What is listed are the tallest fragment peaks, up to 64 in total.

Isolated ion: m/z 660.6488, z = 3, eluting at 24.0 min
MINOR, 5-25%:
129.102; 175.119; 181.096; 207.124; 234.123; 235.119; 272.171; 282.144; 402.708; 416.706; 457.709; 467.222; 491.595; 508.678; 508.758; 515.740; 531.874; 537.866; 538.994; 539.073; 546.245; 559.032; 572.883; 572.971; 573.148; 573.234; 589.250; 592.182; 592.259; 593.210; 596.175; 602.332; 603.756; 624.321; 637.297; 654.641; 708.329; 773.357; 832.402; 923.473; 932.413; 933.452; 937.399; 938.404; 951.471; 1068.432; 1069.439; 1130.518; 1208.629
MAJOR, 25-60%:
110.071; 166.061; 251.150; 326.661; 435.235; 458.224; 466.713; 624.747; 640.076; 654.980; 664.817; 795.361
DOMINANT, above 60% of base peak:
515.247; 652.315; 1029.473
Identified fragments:
y1 +R: 175.119
y2 +P: 272.171
y3 +Y: 435.235
y5 +SD: 637.297
y6 +A: 708.329
y7 +S: 795.361
y8 +H: 932.413
y8^2: 466.713
y9 +P: 1029.473
y10 +T: 1130.518
y12^2 +PT: 664.817
b6: 652.315
b6^2: 326.661
b9 +PTT: 951.471
b15^2: 773.357
y8-18^2: 457.709
b8-18: 832.402
b8-18^2: 416.706
b9-18: 933.452
a6: 624.321
a9: 923.473
p-18^3: 654.641
internal HP-28: 207.124
internal HP: 235.119
Imm-H: 110.071
p-18^3 13C: 654.980
Potential peptides:
1. RSEAAHPTTPHSASDYPR 0.99
Chemical formula: C83H126N28O29; Monoisotopic mass: 1978.9246 Da; Intensity explained: 53%; Bonds covered: 10 of 17; Measured neutral mass: 1978.925 Da; Order taken from the database: R1-H6, P7-T8, S14-D15

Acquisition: The sample derives from Homo sapiens. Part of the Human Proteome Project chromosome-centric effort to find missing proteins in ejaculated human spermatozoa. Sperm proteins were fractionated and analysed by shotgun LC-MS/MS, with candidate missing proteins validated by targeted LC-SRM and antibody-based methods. Sample details: material: ejaculated spermatozoa. The fragmentation method was HCD.